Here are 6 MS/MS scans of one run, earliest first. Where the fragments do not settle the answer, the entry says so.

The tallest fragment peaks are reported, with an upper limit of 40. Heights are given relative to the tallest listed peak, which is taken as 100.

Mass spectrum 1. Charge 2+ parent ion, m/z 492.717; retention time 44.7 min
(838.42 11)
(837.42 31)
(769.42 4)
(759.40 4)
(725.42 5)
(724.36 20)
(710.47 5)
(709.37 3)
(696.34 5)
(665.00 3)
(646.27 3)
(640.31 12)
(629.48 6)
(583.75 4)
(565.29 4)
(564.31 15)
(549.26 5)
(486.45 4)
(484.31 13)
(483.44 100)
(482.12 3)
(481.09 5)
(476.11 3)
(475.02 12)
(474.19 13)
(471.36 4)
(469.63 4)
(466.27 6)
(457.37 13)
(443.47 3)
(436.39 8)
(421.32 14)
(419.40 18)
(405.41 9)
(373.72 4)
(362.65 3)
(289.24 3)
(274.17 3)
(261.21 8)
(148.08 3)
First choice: KC(+57.02)FGAC(+57.02)LE, 0.75
Neutral mass: 983.419 Da
What each peak is: 483.44 (precursor-H2O^2+), 837.42 (b7), 724.36 (b6), 419.40 (b7^2+ or b3-NH3), 564.31 (b5), 421.32 (y3), 474.19 (y4-H2O), 261.21 (y2 or a2), 436.39 (b3), 725.42 (b6 isotope), 549.26 (y5), 565.29 (b5 isotope), 289.24 (b2), 148.08 (y1)

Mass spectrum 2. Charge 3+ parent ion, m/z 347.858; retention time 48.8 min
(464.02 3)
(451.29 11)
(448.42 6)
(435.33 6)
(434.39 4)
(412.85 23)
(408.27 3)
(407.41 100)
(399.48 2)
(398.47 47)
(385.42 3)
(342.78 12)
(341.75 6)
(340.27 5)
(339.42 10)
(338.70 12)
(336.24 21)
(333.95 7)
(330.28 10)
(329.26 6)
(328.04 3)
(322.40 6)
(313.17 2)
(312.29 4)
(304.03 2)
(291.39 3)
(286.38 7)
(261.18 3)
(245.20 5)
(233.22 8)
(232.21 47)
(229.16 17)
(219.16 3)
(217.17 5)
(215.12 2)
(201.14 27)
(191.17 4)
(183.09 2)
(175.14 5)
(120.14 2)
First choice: DLEIHSSLK, 0.70
Neutral mass: 1040.552 Da
What each peak is: 407.41 (y7^2+), 201.14 (a2), 229.16 (b2), 342.78 (y6^2+), 330.28 (y3-NH3 or a3), 339.42 (b6-H2O^2+), 434.39 (y4)

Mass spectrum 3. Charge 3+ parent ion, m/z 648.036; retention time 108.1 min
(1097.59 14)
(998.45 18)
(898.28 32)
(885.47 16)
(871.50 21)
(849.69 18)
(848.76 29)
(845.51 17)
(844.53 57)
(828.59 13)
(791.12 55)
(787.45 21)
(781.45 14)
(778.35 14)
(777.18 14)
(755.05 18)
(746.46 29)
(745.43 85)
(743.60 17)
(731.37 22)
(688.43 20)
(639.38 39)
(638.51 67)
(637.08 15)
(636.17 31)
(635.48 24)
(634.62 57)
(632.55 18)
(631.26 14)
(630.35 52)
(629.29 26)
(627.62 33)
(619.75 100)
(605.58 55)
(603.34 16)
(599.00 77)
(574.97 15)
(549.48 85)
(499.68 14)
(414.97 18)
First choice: none found
Neutral mass: 1941.086 Da

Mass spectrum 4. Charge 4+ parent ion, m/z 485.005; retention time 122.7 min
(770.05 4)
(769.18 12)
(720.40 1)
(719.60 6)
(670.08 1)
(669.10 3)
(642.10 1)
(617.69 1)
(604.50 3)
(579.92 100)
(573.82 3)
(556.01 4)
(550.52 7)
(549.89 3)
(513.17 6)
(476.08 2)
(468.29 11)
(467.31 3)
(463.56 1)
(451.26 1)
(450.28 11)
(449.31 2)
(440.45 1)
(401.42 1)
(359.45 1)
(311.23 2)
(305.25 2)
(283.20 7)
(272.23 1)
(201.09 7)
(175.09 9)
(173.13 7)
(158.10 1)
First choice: SLAEVTEMIHMANLIHK, 0.95
Modifications: none | Explained intensity: 63% | Neutral mass: 1935.991 Da
What each peak is: 579.92 (y15^3+), 769.18 (y13^2+), 173.13 (a2), 201.09 (b2), 719.60 (y12^2+), 513.17 (y13^3+), 669.10 (y11^2+), 604.50 (y10^2+)

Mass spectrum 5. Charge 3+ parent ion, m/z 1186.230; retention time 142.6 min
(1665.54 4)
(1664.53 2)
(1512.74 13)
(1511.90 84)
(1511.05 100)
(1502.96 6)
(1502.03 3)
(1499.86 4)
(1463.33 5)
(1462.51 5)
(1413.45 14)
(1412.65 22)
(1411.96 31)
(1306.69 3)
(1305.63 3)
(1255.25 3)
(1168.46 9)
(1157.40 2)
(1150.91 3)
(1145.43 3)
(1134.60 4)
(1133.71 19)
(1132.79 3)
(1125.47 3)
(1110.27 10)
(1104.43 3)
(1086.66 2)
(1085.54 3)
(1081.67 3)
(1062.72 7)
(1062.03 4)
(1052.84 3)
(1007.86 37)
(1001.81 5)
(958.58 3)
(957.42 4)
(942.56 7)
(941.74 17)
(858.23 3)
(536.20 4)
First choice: no confident match
Neutral mass: 3555.668 Da

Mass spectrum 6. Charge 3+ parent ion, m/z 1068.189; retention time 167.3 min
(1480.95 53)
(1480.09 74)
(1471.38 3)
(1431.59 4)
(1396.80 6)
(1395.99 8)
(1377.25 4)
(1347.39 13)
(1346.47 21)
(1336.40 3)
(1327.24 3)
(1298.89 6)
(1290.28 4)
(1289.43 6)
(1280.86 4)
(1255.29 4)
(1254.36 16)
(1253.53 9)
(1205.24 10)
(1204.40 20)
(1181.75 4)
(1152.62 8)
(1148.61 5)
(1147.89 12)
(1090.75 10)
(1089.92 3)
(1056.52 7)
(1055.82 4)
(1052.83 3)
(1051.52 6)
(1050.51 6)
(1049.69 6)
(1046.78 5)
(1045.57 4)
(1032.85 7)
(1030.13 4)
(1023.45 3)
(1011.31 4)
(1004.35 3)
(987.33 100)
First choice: none found
Neutral mass: 3201.545 Da

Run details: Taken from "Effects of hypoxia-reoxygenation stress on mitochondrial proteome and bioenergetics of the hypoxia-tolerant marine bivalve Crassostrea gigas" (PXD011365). Organism of origin: Magallana gigas. Recorded for this sample: material: gill mitochondria; extract: phosphoprotein-enriched mitochondrial proteins. Proteins were subjected to digestion with trypsin. The fragments were produced by CID. MS2 resolution: low (0.5 m/z tolerance).